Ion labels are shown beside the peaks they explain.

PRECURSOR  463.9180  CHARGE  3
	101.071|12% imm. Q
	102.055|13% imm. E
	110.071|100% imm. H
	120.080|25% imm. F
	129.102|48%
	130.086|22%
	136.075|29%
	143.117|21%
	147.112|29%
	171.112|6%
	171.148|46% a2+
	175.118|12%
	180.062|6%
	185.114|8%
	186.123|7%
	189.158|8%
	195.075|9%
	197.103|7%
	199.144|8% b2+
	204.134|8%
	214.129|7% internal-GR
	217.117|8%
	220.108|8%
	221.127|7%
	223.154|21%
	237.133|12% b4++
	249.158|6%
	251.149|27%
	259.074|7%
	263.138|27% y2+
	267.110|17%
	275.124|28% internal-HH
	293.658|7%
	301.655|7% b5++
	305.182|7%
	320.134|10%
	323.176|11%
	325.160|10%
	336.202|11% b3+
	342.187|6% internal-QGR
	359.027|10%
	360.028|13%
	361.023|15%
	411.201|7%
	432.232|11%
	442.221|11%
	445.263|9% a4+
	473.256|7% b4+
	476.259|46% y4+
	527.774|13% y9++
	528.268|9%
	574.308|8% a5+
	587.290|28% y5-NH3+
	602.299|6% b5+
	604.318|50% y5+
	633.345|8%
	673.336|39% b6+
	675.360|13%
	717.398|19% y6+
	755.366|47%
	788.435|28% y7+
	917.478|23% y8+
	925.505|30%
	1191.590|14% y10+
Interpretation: VVHHEALQGRPF
Estimated confidence: almost certain, 99%
Calculated monoisotopic mass: 1388.7313 Da | Mass error: +0.6 ppm | Intensity explained: 52% | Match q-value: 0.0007 | Measured neutral mass: 1388.732 Da | Cleavage: one end was not made by the enzyme | Residues whose order the peaks leave open: G9-R10, P11-F12

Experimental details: Protein digestion was performed with trypsin. Source instrument: Q Exactive. These are deconvoluted peaks, so an ion of higher charge, the precursor included, can appear at its 1+ m/z.